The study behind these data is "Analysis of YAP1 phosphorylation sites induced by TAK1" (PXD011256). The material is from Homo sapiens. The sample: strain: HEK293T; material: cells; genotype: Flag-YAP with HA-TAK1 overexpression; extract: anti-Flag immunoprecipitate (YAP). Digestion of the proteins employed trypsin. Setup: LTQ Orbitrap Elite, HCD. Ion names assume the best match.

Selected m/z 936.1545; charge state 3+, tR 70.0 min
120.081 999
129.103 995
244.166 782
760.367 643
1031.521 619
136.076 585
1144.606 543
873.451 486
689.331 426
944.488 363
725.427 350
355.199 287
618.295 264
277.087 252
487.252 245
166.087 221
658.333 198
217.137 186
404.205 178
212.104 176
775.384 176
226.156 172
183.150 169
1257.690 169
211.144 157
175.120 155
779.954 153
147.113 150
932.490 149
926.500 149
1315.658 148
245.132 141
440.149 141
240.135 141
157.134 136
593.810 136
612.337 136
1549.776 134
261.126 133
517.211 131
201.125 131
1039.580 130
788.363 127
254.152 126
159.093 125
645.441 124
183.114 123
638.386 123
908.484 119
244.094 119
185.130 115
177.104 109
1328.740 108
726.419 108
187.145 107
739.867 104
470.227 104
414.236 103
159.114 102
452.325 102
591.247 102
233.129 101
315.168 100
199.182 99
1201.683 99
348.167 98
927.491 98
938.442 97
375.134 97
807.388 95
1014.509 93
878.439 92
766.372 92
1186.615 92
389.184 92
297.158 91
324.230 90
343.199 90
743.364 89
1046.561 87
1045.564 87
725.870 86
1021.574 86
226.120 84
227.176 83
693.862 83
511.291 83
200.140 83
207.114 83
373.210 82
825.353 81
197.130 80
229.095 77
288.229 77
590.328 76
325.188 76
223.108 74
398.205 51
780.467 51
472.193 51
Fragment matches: 147.113 [y1 +K], 244.166 [y2 +P], 373.210 [y3 +E], 487.252 [y4 +N], 618.295 [y5 +M], 689.331 [y6 +A], 760.367 [y7 +A], 873.451 [y8 +I], 944.488 [y9 +A], 1031.521 [y10 +S], 1144.606 [y11 +L], 1257.690 [y12 +I], 612.337 [b6], 725.427 [b7 +L], 926.500 [b10 +GGS], 1039.580 [b11 +L], 1186.615 [b12 +M(ox)], 593.810 [b12 2+], 1315.658 [b13 +E], 658.333 [b13 2+], 739.867 [b14 2+ +Y], 775.384 [b15 2+ +A], 129.103 [y1-H2O], 226.156 [y2-H2O], 355.199 [y3-H2O], 470.227 [y4-NH3], 908.484 [b10-H2O], 1021.574 [b11-H2O], 511.291 [b11-H2O 2+], 766.372 [b15-H2O 2+], 157.134 [int(AI-CO)], 183.114 [int(SL-H2O)], 183.150 [int(PL-CO)], 185.130 [int(AI)], 199.182 [int(LL-CO)], 201.125 [int(SL)], 211.144 [int(PL)], 227.176 [int(LL)], 244.094 [int(NE)], 261.126 [int(LM(ox))], 277.087 [int(M(ox)E)], 297.158 [int(GEK-H2O)], 315.168 [int(GEK)], 324.230 [int(PLL)], 343.199 [int(SAIA)], 375.134 [int(MNE)], 440.149 [int(M(ox)EY)], 452.325 [int(KPLL)], 136.076 [Y immonium]
Likeliest peptide: SGEKPLLGGSLM(ox)EYAILSAIAAMNEPK
Assignment confidence: almost certain
Elemental formula: C123H204N30O40S2; Mass error: +4.4 ppm; Intensity explained: 64%; Backbone bonds with an ion: 19 of 26; Source protein: Heterochromatin protein 1-binding protein 3 (HP1BP3, Q5SSJ5); Position in protein: 331-357; Taxon: Homo sapiens; Measured neutral mass: 2805.442 Da; Stretches of unproven order: S1-L6, G8-S10